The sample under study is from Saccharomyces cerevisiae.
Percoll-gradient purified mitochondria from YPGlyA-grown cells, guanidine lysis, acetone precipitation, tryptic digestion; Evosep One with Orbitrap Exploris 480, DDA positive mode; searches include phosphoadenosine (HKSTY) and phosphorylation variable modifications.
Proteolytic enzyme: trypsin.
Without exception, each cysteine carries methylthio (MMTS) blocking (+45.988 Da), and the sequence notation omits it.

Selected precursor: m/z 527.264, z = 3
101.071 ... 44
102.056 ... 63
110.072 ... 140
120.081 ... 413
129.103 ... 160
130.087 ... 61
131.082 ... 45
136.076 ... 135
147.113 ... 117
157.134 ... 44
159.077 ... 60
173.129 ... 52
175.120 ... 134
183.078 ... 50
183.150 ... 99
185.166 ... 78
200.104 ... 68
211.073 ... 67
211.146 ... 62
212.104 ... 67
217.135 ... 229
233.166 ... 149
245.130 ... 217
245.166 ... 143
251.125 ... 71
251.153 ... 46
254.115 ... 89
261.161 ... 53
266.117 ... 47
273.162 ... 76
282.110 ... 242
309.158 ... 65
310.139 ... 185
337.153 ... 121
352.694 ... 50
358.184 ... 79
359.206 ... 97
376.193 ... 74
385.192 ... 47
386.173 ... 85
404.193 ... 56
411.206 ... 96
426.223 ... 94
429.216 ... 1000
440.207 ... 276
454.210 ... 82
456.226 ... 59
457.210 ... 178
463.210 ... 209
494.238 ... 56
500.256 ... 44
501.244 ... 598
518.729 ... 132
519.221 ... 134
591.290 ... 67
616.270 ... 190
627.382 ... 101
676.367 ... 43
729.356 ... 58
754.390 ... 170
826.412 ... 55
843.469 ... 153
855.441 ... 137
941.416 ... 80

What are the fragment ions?
y1 +R 175.120 | y3 +ND 404.193 | y4 +P 501.244 | y4^2 251.125 | y5 +D 616.270 | y6 +I 729.356 | y7 +P 826.412 | b2 +FL 261.161 | b6 754.390 | b7^2 +P 426.223 | a2 233.166 | int. IHNE 494.238 | Imm-E 102.056 | Imm-H 110.072 | Imm-F 120.081

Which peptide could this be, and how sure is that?
FLIHNEPIDPNDR (0.90)

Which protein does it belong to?
Long-chain-fatty-acid--CoA ligase 3 (FAA3, P39002), residues 199 to 211.

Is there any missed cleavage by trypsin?
No missed sites.

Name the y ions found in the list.
y1, y3, y4, y5, y6 and y7.

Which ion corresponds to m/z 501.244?
m/z 501.244: y4, the last 4 residues (PNDR), charge 1+.